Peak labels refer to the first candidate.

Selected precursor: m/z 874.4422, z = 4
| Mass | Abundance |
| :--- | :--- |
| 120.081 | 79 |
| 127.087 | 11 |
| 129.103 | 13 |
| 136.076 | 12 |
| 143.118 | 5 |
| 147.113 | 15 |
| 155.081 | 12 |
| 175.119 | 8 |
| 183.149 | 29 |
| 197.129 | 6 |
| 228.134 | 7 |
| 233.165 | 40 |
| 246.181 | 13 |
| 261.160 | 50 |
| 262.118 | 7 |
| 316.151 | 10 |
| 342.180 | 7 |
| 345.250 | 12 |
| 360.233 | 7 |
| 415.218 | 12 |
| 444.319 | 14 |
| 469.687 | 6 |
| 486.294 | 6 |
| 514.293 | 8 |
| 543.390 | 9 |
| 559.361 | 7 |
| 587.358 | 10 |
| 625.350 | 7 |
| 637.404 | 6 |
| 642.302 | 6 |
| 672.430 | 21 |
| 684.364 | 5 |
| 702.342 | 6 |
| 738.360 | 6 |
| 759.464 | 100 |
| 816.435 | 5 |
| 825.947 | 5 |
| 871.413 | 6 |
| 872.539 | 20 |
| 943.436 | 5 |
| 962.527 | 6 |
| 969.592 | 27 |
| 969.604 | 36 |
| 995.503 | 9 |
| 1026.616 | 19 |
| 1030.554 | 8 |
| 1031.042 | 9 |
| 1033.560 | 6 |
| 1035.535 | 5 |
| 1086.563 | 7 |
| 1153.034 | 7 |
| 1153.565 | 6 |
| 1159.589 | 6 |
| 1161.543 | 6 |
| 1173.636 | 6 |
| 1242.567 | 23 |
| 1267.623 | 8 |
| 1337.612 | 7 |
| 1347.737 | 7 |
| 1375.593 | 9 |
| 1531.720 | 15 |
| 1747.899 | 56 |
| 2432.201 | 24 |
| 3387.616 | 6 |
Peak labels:
Imm-F	120.081
internal GP-CO	127.087
y1-H2O	129.103
y1	147.113
internal GP	155.081
internal LN	228.134
a2	233.165
y2	246.181
b2	261.160
internal NF	262.118
internal SEV	316.151
internal GGLN	342.180
y3	345.250
b3	360.233
internal SEVV	415.218
y4	444.319
y5	543.390
a6	559.361
b6	587.358
y6	672.430
b7-NH3	684.364
y7	759.464
y15++	816.435
y8	872.539
b9	962.527
y9	969.592
y10	1026.616
y19++	1030.554
b21-NH3++	1153.034
b21++	1161.543
y13	1347.737
y22	2432.201
Likeliest peptide: LFVGGLNFNTDEQALEDHFSSFGPISEVVVVK (near certain)
Modifications: none
Calculated mass: 3493.7406 Da
Share of listed intensity explained: 64%
Cleavages seen: 19 of 31
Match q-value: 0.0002
Protein: RNA-binding protein 3 (RBM3, P98179)
Taxon: Homo sapiens
Order taken from the database: L1-F2, G4-L6, N7-N9, D11-Q13, A14-D17, H18-F19

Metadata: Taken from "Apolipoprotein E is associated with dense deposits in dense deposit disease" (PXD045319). Taxonomy: Homo sapiens. Conditions of this sample: material: laser-microdissected glomeruli (FFPE kidney biopsy). Proteins were subjected to digestion with trypsin.